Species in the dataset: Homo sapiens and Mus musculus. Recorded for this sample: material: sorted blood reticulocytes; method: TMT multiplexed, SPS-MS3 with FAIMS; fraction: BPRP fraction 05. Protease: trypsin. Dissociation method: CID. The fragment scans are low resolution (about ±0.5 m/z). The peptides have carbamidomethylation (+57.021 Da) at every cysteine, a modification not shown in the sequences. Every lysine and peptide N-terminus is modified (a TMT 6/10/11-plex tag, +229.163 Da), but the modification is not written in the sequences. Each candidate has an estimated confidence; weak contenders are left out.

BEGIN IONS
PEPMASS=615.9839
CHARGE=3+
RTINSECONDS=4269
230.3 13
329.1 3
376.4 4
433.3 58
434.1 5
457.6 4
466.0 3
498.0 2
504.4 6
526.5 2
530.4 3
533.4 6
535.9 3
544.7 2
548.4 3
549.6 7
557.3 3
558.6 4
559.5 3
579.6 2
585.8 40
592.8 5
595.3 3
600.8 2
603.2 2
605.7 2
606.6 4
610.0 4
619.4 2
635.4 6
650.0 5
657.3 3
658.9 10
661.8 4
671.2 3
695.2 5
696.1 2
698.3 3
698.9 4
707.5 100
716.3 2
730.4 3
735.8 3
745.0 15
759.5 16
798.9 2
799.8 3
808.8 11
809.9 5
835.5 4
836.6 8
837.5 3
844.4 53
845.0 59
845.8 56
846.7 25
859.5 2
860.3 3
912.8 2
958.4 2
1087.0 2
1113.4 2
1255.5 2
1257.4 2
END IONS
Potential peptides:
#1 VQCLWCLSDGK plus a sodium ion in place of a proton (+21.982 Da), site not determined | 40%
#2 another sequence or form | 60%
Peak identities:
m/z 376.4: y1
m/z 433.3: y2
m/z 434.1: y2 M+1
m/z 466.0: y6++
m/z 595.3: b7++
m/z 657.3: y4
m/z 707.5: b9++
m/z 730.4: b4
m/z 735.8: b10++
m/z 759.5: y10++